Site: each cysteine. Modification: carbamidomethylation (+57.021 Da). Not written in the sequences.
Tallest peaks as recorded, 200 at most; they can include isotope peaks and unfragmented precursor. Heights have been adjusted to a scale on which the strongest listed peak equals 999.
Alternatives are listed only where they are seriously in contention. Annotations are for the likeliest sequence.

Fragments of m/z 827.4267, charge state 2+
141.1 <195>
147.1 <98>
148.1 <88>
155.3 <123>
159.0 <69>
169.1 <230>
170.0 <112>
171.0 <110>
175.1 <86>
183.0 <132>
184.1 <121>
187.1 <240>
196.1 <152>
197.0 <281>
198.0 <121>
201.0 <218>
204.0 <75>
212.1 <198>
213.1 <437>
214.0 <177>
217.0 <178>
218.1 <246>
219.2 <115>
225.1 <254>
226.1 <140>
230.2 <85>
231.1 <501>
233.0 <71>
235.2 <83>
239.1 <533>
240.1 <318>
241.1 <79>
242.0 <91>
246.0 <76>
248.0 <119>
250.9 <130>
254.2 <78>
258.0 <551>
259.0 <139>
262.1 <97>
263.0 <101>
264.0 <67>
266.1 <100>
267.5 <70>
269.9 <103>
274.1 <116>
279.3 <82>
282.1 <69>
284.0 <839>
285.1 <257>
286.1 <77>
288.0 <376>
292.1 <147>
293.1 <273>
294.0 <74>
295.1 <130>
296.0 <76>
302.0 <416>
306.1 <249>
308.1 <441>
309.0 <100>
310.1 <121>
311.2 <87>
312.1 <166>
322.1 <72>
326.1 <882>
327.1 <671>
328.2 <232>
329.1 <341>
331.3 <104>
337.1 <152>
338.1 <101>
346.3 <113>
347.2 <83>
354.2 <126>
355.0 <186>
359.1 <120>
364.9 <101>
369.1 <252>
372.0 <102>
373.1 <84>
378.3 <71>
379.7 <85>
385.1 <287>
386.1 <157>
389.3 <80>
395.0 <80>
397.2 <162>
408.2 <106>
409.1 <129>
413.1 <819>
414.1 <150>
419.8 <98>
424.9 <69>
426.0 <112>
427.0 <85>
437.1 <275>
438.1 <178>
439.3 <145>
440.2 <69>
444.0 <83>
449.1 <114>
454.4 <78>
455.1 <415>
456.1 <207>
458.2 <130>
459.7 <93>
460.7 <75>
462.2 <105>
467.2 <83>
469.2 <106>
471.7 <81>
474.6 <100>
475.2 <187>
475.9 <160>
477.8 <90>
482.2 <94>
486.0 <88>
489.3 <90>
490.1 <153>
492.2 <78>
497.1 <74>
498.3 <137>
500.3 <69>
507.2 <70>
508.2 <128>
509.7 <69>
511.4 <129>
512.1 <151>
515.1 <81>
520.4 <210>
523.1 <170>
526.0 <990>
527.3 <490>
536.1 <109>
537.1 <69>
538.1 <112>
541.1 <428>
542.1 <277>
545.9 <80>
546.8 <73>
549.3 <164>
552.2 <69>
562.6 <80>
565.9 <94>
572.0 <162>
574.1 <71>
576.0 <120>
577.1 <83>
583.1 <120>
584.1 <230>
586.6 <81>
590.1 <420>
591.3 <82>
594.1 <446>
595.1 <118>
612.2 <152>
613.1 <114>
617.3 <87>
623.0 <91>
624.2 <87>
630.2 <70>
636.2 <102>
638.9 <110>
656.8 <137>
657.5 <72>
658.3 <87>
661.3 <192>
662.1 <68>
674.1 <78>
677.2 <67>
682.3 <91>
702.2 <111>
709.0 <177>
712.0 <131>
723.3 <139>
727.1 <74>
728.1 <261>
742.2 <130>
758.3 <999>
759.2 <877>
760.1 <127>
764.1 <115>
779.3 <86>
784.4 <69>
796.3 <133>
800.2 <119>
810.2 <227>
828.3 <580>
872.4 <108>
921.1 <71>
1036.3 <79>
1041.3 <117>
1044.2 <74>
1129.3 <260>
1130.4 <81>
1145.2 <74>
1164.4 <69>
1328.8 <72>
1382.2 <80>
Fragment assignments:
  758.3 y7
  526.0 b5
  326.1 b3
  308.1 b3-H2O
  590.1 y5
  455.1 b4
  197.0 a2
  437.1 b4-H2O
  225.1 b2
  218.1 y2
  661.3 y6
  475.2 y4
  508.2 b5-H2O
  583.1 b6
  346.3 y3
  147.1 y1
  1036.3 a11
  662.1 y6 isotope
Match: (-17.03)-QITEAGEALPADEKAK (prob. 99%)
Molecular formula: C71H116N18O27
Calculated mass: 1652.8257 Da
Intensity explained: 18%
Backbone bonds with an ion: 12 of 15
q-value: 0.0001
Source protein: Chaperone protein DnaK (dnaK, O34241)
Residues: 548-563

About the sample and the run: The study's record names Vibrio cholerae O1 biovar El Tor str. N16961 and Vibrio phage ICP1_2006_E. Recorded for this sample: strain: ICP1_2006_Dha_E deltaCRISPR deltacas2-3; material: purified ICP1 virions; genotype: PLE-negative host; treatment: infection with ICP1_2006_Dha_E deltaCRISPR deltacas2-3 at MOI 2.5. Digest: trypsin. Spectra were acquired by HCD fragmentation; the instrument was Orbitrap Fusion Lumos. Expect fragment mass errors of up to 0.5 m/z.